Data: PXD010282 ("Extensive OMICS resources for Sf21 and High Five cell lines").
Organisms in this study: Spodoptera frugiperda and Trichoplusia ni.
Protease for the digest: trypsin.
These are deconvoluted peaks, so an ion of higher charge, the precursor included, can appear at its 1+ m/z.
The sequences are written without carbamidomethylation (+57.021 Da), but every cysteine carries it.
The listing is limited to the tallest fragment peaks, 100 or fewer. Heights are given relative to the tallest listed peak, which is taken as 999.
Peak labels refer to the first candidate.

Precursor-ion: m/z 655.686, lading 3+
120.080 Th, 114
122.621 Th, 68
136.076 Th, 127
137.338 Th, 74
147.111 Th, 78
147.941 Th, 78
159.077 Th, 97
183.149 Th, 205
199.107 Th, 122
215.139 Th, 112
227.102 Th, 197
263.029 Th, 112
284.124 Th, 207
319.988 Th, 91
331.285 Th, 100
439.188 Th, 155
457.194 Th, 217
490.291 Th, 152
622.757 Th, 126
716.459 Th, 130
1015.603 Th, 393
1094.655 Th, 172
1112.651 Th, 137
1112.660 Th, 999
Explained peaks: 147.111 (y(1)); 490.291 (y(4)); 716.459 (y(6)); 1015.603 (y(9)); 1112.660 (y(10)); 284.124 (b(3)); 1094.655 (y(10)-H2O); 159.077 (a(2)); 199.107 (TP internal); 215.139 (TI internal); 227.102 (PE internal); 457.194 (PEET internal)
Top candidate: DAPIPEETPPTTIITEIK
Posterior probability: 90%
Molecular formula: C88H145N19O31; Monoisotopic mass: 1964.0354 Da; Share of listed intensity explained: 67%; Bond coverage: 6 of 17; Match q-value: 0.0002; Species: Trichoplusia ni; Observed mass: 1964.036 Da; Order not shown by the fragments: D1-P3, I4-T8, P10-T12, T15-I17